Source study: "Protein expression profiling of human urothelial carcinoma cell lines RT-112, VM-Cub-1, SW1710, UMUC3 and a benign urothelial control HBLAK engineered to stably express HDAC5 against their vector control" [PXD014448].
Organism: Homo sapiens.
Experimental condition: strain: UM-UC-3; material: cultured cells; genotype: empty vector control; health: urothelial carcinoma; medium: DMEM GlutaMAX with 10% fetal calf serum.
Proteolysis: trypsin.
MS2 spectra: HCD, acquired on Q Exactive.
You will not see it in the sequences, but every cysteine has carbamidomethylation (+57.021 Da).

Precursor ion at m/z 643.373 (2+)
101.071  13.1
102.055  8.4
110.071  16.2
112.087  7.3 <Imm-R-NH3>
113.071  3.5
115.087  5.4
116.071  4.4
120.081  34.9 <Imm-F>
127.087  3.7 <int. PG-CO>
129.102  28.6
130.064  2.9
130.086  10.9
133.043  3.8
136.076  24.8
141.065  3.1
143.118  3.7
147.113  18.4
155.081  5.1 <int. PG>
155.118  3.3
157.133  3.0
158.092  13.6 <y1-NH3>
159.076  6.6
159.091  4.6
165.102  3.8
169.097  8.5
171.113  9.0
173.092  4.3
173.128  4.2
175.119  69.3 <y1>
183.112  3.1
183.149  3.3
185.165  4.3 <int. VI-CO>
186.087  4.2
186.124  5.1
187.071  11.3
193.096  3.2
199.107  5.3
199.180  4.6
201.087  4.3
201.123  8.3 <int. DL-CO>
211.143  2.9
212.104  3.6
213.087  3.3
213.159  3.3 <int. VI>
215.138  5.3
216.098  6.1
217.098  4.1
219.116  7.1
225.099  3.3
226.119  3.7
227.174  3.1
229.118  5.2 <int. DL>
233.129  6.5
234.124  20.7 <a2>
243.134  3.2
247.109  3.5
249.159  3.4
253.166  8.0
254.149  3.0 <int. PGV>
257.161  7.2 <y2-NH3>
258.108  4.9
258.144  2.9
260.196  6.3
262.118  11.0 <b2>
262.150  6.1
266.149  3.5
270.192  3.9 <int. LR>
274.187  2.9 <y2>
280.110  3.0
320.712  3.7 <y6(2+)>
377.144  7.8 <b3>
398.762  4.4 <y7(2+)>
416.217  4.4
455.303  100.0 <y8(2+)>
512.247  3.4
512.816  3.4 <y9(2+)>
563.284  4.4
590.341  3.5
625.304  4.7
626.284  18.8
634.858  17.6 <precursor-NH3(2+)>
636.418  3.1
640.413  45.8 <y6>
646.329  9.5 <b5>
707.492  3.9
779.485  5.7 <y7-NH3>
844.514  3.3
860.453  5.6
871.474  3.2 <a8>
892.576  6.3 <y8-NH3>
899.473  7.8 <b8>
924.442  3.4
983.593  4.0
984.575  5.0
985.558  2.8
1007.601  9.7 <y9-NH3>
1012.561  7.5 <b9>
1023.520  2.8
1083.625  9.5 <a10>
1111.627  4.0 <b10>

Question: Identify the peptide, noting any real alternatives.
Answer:
1. NFDLRPGVIVR - high

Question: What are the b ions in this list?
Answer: b2, b3, b5, b8, b9 and b10.

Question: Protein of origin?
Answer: S-adenosylmethionine synthase isoform type-1 (MAT1A, Q00266), residues 352 to 362 (other genes whose proteins hold it: 1).

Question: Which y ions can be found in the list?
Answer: y1, y2, y6, y7, y8 and y9.